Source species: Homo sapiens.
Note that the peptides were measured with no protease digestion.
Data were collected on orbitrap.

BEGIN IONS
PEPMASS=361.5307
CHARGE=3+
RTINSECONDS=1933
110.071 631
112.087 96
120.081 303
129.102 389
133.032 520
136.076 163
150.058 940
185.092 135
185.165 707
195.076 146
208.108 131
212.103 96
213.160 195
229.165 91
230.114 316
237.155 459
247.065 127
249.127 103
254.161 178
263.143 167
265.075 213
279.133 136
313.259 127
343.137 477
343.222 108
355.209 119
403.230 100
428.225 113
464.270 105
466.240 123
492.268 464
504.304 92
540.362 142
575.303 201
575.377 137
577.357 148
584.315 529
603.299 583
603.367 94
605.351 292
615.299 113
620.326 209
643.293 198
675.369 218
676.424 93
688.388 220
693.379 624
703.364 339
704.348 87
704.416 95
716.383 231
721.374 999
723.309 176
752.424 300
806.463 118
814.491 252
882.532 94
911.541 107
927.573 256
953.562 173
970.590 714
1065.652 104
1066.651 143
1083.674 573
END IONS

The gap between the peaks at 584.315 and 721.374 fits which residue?
Gap of 137.059 observed, consistent with residue mass 137.059 for histidine (H).

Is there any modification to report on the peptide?
No modification to report.

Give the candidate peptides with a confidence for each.
TQTPRHLVM (99%)

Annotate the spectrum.
b6 (721.374), y1 (150.058), imm H (110.071), a6 (693.379), b5 (584.315), internal-TPRH (492.268), b6-H2O (703.364), b2 (230.114), y6 (752.424), internal-TPR (355.209), y2 (249.127), b2-H2O (212.103), imm R-NH3 (112.087), internal-PRHL (504.304), b6-NH3 (704.348)

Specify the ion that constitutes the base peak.
That peak, m/z 721.374, is b6: the first 6 residues (TQTPRH), charge 1+.

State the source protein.
T cell receptor beta variable 4-2 (TRBV4-2, A0A539), residues 24 to 32; it is shared, with other genes numbering 1.